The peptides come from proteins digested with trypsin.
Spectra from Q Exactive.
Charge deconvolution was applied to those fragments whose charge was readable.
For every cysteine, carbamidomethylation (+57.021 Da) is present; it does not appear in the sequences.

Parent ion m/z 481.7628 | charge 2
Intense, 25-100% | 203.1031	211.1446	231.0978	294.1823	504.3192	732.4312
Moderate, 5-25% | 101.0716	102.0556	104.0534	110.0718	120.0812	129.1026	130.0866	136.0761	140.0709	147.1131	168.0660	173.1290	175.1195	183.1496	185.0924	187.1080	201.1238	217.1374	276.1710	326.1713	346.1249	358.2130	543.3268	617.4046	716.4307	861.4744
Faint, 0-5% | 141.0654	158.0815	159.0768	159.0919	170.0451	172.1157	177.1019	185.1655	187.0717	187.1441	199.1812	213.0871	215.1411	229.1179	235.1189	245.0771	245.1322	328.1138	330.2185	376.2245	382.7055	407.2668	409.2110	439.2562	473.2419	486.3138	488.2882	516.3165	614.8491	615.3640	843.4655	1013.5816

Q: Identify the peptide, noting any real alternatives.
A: TEDIPLFK
Confidence: 0.99

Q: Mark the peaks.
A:
Imm-E: 102.0556
Imm-F: 120.0812
y(1)-H2O: 129.1026
y(1)-NH3: 130.0866
y(1): 147.1131
int. IP-CO: 183.1496
int. DI-CO: 201.1238
a(2): 203.1031
int. IP: 211.1446
b(2)-H2O: 213.0871
int. DI: 229.1179
b(2): 231.0978
int. ED: 245.0771
y(2)-H2O: 276.1710
y(2): 294.1823
int. DIP: 326.1713
b(3)-H2O: 328.1138
b(3): 346.1249
int. PLF: 358.2130
y(3): 407.2668
int. DIPL: 439.2562
y(4): 504.3192
y(5): 617.4046
y(6): 732.4312
y(7)-H2O: 843.4655
y(7): 861.4744